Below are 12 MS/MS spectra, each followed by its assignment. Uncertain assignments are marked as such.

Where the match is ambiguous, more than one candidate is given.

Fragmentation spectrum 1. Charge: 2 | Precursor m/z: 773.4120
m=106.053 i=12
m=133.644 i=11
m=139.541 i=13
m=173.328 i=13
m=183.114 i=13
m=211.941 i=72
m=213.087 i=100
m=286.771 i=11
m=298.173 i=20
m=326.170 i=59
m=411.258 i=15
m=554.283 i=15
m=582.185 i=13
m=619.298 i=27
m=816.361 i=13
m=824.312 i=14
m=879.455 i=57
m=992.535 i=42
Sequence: IDPDILFISANE[+14.0157]GK
Probability correct: 0.35
Competing matches: other (0.65)
Fragment assignments:
213.087,internal DP
298.173,a_3
326.170,b_3
554.283,b_5
619.298,y_6
879.455,y_8
992.535,y_9

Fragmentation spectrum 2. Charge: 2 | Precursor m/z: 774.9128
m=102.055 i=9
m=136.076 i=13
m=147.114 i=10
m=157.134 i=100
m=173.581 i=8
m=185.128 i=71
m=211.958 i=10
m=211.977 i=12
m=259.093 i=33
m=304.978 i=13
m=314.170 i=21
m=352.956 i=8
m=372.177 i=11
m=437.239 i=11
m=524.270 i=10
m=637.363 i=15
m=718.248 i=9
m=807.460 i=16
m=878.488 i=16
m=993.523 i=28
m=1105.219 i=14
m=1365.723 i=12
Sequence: ALEEIDAGLLSFE[+14.0157]K
Probability correct: 0.85
Competing matches: other (0.15)
Fragment assignments:
102.055,imm. E
147.114,y_1
157.134,a_2
185.128,b_2
259.093,internal EE
314.170,b_3
372.177,internal LEE
437.239,y_3
524.270,y_4
807.460,y_7
878.488,y_8
993.523,y_9

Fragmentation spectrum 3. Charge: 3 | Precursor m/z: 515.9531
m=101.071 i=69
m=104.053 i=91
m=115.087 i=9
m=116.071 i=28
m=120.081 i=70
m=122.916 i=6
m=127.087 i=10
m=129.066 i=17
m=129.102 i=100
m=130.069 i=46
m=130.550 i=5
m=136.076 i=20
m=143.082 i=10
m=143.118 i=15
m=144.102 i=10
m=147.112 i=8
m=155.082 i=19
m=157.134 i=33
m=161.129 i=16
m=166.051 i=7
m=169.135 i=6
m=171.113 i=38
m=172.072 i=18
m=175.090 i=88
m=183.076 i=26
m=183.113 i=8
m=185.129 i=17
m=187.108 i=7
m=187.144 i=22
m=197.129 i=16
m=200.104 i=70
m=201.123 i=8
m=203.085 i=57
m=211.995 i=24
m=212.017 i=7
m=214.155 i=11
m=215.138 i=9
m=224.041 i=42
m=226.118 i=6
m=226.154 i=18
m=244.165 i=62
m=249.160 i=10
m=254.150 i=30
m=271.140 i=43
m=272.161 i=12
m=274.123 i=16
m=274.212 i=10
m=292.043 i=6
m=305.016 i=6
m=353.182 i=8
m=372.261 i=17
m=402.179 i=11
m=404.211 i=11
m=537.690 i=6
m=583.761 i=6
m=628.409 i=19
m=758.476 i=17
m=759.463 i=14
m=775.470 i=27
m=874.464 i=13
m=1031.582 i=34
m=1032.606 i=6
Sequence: MAAQIGAQFLE[+14.0157]KPK
Probability correct: 0.85
Competing matches: other (0.15)
Fragment assignments:
101.071,imm. Q
104.053,imm. M
120.081,imm. F
129.102,y_1-18
147.112,y_1
175.090,a_2
203.085,b_2
226.154,y_2-18
244.165,y_2
249.160,y_4-18^2+
271.140,internal AAQ
274.123,b_3
372.261,y_3
402.179,b_4
628.409,y_5
775.470,y_6
1031.582,y_9

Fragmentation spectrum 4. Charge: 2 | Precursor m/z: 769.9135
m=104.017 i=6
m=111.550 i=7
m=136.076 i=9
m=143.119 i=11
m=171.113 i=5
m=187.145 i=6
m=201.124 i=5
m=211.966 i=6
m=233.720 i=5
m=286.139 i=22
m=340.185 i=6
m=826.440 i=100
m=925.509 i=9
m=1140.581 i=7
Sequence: no reliable match

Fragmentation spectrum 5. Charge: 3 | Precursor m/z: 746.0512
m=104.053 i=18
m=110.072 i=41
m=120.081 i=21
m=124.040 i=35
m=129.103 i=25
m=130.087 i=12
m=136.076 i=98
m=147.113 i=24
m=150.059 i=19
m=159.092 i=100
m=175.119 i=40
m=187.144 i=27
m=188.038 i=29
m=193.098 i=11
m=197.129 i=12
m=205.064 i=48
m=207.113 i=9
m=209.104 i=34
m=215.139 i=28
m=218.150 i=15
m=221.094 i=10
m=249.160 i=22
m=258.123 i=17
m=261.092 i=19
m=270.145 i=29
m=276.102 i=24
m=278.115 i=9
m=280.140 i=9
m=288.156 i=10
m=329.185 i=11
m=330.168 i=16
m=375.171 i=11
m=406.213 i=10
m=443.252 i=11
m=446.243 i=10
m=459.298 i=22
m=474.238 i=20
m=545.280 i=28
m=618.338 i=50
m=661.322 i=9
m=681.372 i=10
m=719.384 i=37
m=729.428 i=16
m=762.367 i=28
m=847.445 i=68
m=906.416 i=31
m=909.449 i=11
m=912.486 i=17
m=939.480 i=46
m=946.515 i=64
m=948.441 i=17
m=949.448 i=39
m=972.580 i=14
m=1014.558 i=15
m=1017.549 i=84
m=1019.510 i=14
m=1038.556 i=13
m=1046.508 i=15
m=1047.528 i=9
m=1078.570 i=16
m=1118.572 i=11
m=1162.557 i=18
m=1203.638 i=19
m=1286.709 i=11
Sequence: RGAHIFEQVYVC[+71.0371]VLNNSSK selected as M+1
Probability correct: 0.25
Competing matches: MADLKTQILDAYNFRHATK (0.10); other (0.65)
The evidence is split between these peptides.
Fragment assignments for the first candidate:
110.072,imm. H
120.081,imm. F
129.103,y_1-18
130.087,y_1-17
136.076,imm. Y
147.113,y_1
406.213,b_7^2+
939.480,b_8
1038.556,b_9

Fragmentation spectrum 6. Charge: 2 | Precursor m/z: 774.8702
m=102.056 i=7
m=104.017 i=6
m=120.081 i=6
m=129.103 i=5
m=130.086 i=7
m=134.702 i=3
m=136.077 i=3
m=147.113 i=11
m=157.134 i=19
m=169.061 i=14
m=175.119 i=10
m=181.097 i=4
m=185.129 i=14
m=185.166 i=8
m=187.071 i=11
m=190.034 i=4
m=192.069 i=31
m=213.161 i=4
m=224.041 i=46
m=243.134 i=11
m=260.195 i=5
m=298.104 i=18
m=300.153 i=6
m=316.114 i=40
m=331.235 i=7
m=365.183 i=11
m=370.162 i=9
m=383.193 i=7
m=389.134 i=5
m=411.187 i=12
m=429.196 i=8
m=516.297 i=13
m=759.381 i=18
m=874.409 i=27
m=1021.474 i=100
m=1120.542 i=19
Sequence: EGELVFN[+0.9840]NEPIMR
Probability correct: 0.98
Fragment assignments:
102.056,a_1
120.081,imm. F
169.061,b_2-18
175.119,y_1
185.166,internal LV-28
187.071,b_2
213.161,internal LV
243.134,internal EL
298.104,b_3-18
300.153,internal GEL
316.114,b_3
411.187,b_4-18
429.196,b_4
516.297,y_4
759.381,y_6
874.409,y_7
1021.474,y_8
1120.542,y_9

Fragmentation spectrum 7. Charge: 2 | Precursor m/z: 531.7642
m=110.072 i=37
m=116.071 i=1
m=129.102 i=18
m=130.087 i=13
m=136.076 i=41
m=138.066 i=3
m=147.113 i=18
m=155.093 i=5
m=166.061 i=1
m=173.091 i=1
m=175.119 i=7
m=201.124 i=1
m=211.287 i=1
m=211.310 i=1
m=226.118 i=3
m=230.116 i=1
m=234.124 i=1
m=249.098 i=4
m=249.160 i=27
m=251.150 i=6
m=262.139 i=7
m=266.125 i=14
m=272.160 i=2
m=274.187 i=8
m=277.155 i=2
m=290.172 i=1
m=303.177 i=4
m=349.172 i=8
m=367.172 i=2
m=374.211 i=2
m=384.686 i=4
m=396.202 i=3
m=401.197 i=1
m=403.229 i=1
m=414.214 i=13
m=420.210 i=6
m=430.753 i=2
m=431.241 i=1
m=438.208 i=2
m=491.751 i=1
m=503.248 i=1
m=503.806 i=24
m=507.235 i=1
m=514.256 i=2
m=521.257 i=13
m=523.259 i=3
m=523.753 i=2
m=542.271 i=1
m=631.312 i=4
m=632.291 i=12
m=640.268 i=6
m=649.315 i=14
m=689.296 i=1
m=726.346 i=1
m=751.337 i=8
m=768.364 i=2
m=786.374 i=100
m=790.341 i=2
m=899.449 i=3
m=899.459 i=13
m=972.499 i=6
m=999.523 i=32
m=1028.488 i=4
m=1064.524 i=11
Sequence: YLHQTASDK
Probability correct: 0.99
Fragment assignments:
110.072,imm. H
129.102,y_1-18
130.087,y_1-17
136.076,imm. Y
147.113,y_1
173.091,internal TA
230.116,internal QT
249.160,a_2
251.150,internal LH
262.139,y_2
266.125,internal HQ
277.155,b_2
349.172,y_3
367.172,internal HQT
384.686,y_7-18^2+
396.202,b_3-18
401.197,b_7^2+
414.214,b_3
420.210,y_4
438.208,internal HQTA
503.248,y_5-18
521.257,y_5
542.271,b_4
631.312,y_6-18
632.291,y_6-17
649.315,y_6
768.364,y_7-18
786.374,y_7
899.459,y_8

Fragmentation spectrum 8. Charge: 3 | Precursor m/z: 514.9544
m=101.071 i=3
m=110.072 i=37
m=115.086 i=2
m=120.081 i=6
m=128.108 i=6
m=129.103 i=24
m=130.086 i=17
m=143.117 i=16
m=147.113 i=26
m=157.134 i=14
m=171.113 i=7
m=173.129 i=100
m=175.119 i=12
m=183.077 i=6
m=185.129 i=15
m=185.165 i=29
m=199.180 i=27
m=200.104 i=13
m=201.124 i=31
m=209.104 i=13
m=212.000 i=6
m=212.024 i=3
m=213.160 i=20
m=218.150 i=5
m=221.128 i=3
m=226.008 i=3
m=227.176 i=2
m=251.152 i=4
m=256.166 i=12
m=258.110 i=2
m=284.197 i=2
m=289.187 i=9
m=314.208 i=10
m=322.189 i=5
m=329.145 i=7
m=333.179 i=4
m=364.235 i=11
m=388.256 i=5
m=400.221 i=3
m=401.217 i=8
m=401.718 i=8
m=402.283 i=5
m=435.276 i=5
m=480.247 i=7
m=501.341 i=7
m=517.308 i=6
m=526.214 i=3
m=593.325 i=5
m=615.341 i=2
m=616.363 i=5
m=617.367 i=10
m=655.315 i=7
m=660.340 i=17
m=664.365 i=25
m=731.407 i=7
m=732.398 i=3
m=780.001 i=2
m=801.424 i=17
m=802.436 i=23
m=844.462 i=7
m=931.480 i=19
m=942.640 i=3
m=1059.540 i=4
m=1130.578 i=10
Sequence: SILVAQEAAE[+14.0157]DVKR
Probability correct: 0.85
Competing matches: other (0.15)
Fragment assignments:
101.071,imm. Q
173.129,a_2
175.119,y_1
201.124,b_2
284.197,internal LVA
314.208,b_3
329.145,internal AQE
401.718,y_7^2+
402.283,y_3
517.308,y_4
731.407,y_6
802.436,y_7
931.480,y_8
1059.540,y_9
1130.578,y_10

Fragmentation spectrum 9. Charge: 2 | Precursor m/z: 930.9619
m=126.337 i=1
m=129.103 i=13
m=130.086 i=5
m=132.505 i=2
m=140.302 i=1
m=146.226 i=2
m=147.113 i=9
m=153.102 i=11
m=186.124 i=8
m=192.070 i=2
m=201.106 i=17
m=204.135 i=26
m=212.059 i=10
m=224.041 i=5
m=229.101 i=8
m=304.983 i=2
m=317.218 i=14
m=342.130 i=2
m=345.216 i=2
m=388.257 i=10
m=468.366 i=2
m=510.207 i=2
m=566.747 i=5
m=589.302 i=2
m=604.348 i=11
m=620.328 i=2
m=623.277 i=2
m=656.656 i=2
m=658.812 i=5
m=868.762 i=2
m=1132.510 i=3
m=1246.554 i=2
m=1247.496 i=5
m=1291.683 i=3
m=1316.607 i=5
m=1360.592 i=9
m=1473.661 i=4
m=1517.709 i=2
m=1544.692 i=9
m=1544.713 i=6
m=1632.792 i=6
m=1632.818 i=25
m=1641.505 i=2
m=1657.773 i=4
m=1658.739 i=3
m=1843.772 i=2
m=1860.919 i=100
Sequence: PMPEDGYRGEDIIAIGK
Probability correct: 0.99
Fragment assignments:
129.103,y_1-18
130.086,y_1-17
147.113,y_1
186.124,y_2-18
201.106,a_2
204.135,y_2
229.101,b_2
317.218,y_3
342.130,internal PED
388.257,y_4
566.747,b_10^2+
1247.496,b_11
1291.683,y_12
1360.592,b_12
1473.661,b_13
1544.713,b_14
1632.818,y_15
1657.773,b_15
1860.919,prec

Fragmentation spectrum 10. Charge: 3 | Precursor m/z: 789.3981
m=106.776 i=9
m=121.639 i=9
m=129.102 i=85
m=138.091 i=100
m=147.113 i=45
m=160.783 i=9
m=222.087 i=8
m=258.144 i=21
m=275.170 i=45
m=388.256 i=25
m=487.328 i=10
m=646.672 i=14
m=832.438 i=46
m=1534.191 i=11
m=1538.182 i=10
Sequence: KKELAFYQFLDSFSQEEQK selected as M+1
Probability correct: 0.60
Competing matches: other (0.40)
Fragment assignments:
129.102,b_2^2+
138.091,y_2^2+
147.113,y_1
258.144,y_2-17
275.170,y_2

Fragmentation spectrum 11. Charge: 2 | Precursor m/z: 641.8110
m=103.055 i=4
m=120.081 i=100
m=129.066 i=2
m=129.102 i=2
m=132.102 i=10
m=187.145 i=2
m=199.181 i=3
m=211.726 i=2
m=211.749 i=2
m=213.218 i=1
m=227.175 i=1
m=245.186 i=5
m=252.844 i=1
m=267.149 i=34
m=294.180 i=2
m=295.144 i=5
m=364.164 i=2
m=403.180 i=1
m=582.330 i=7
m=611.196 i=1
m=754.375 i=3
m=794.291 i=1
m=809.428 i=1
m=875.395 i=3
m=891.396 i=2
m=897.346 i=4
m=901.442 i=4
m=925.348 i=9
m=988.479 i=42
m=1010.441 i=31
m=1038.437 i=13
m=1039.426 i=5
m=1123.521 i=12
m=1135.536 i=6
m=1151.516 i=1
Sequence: FFSFGDAMLII plus a sodium ion in place of a proton (+21.982 Da), site not determined
Probability correct: 0.90
Fragment assignments:
120.081,imm. F
132.102,y_1
227.175,y_2-18
245.186,y_2
267.149,a_2
295.144,b_2
364.164,b_3-18
754.375,y_7
901.442,y_8
925.348,b_8
988.479,y_9
1010.441,a_9
1038.437,b_9
1123.521,a_10
1135.536,y_10
1151.516,b_10

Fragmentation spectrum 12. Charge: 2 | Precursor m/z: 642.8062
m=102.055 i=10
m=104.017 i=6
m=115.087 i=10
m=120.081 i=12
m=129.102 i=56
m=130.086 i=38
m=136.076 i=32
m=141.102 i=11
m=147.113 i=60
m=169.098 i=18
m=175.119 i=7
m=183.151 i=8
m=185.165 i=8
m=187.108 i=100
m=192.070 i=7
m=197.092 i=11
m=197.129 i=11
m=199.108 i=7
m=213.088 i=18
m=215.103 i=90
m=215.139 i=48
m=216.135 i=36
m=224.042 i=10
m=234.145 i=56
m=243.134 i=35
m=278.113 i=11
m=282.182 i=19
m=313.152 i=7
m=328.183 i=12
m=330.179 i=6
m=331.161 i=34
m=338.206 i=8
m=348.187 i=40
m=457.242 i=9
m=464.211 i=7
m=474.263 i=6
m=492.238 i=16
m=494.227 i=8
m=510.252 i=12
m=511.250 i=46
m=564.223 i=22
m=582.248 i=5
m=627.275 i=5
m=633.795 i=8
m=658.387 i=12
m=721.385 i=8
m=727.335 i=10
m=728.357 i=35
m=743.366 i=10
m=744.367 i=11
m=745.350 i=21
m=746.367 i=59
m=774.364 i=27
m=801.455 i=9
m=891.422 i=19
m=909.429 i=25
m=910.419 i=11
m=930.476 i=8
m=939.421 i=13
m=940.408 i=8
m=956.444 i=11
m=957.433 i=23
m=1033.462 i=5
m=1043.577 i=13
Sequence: DVLPDPIYNSK with an aluminium ion in place of three protons (+23.958 Da) (unlocalised)
Probability correct: 0.90
Fragment assignments:
129.102,y_1-18
130.086,y_1-17
136.076,imm. Y
147.113,y_1
187.108,a_2
197.092,b_2-18
215.103,b_2
216.135,y_2-18
234.145,y_2
278.113,internal YN
328.183,b_3
330.179,y_3-18
331.161,y_3-17
348.187,y_3
494.227,y_4-17
511.250,y_4
564.223,b_5
633.795,prec-18^2+
721.385,y_6
746.367,a_7
774.364,b_7
939.421,y_8-18
940.408,y_8-17
957.433,y_8
1033.462,b_9-18

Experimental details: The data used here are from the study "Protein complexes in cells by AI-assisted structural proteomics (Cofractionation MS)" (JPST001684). In terms of species, the sample is from Bacillus subtilis subsp. subtilis str. 168. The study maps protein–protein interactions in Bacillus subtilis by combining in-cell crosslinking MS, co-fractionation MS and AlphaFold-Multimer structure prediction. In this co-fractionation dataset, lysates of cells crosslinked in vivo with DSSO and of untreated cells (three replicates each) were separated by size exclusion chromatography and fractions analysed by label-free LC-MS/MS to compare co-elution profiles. Protease: trypsin. Which instrument? Q Exactive.